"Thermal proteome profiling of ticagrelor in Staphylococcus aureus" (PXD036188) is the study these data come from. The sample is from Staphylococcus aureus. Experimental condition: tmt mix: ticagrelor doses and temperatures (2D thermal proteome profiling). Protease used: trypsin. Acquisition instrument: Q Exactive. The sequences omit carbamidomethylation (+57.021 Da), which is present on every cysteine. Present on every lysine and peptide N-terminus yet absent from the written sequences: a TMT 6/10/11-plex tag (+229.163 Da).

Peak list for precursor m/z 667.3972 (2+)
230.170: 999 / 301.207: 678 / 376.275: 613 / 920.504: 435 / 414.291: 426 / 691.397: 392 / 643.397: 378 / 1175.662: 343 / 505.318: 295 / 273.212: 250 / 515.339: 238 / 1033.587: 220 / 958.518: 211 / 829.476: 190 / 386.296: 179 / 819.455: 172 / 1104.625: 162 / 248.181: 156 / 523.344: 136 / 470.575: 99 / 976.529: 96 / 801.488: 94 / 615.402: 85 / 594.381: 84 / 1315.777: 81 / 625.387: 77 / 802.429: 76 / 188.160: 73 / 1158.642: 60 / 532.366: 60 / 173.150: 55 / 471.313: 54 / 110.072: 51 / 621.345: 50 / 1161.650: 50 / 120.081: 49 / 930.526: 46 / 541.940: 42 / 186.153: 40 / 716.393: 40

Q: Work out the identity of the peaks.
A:
* 376.275 = y1+
* 505.318 = y2+
* 691.397 = y3+
* 819.455 = y4+
* 920.504 = y5+
* 1033.587 = y6+
* 301.207 = b1+
* 414.291 = b2+
* 515.339 = b3+
* 643.397 = b4+
* 829.476 = b5+
* 958.518 = b6+
* 802.429 = y4-NH3+
* 625.387 = b4-H2O+
* 273.212 = a1+
* 386.296 = a2+
* 615.402 = a4+
* 930.526 = a6+
* 230.170 = cleaved tag

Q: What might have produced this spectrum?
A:
1. AITQWEK: 99%

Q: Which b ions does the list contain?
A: b1, b2, b3, b4, b5 and b6.

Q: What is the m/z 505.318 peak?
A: m/z 505.318 = y2+; the last 2 residues (EK), charge 1+.

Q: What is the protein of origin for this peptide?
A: DUF2294 domain-containing protein (D7S40_07605, A0A641AB48), residues 15 to 21 (other genes whose proteins hold it: 4).

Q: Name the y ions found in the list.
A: y1, y2, y3, y4, y5 and y6.